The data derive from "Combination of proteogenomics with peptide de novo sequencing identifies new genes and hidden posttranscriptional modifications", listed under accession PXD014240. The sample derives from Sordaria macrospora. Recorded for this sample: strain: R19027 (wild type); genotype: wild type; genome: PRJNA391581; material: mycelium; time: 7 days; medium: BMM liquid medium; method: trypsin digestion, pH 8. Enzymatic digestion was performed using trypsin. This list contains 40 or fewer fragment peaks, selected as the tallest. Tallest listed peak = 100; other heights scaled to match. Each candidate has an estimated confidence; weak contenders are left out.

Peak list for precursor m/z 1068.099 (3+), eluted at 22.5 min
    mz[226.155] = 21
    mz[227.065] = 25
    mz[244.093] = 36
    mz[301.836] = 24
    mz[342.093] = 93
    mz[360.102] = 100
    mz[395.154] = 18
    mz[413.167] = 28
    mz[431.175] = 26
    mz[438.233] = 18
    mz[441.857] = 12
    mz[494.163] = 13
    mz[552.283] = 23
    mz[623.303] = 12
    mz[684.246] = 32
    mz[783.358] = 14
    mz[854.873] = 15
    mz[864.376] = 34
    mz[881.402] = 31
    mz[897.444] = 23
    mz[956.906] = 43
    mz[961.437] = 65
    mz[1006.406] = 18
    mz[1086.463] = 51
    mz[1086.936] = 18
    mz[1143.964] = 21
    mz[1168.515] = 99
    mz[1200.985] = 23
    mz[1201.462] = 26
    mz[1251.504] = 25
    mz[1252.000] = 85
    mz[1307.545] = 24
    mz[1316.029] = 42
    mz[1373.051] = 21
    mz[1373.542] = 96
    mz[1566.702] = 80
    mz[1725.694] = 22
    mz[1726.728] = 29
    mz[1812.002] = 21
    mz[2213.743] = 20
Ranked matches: {"EDDVNETNDC[Carbamidomethyl]VADC[Carbamidomethyl]PKGDGTESGNANYQK": "fairly high"}
Cleavages seen: 7 of 28; Protein's organism: Sordaria macrospora; Specificity: one end was not made by the enzyme
Peak labels:
360.102  b3+
1168.515  y11+
342.093  b3-H2O+
864.376  y8-NH3+
684.246  b6-H2O+
881.402  y8+
227.065  b2-H2O+
552.283  y4+
438.233  y3+
854.873  y16-NH3++
783.358  y15++
623.303  y5+